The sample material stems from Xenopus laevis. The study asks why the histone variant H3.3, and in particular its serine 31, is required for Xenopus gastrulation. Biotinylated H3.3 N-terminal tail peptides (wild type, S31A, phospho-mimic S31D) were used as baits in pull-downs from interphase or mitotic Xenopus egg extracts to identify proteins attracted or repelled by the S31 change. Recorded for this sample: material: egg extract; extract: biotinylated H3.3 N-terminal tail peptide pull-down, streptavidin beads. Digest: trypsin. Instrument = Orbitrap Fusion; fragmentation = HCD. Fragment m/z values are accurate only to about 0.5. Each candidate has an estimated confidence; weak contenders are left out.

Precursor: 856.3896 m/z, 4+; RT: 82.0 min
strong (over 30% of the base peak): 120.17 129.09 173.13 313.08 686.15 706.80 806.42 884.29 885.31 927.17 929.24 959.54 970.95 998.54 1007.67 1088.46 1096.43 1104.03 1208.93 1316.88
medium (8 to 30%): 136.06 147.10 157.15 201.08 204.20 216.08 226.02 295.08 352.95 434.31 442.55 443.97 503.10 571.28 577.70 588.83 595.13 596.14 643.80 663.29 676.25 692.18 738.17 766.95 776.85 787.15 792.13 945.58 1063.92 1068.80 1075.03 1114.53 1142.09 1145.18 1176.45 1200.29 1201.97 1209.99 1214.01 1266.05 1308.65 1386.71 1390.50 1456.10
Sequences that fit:
  ISPSQMFTLETDKYSQFDESGFPTHDTEGK, probability 0.99
Intensity explained: 44%
Bonds covered: 14 of 29
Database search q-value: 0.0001
Precursor neutral mass: 3421.529 Da
Marked peaks:
ion	m/z
F immonium	120.17
y1-H2O+	129.09
Y immonium	136.06
y1+	147.10
a2+	173.13
b2+	201.08
y2+	204.20
y4+	434.31
y6+	686.15
y8+	884.29
y8+ 13C	885.31
y24+++	927.17
b16++	929.24
y25+++	970.95
y28+++	1075.03
y10+	1088.46
y29+++	1104.03
y20++	1145.18
y22++	1266.05
y23++	1316.88
y24++	1390.50
y25++	1456.10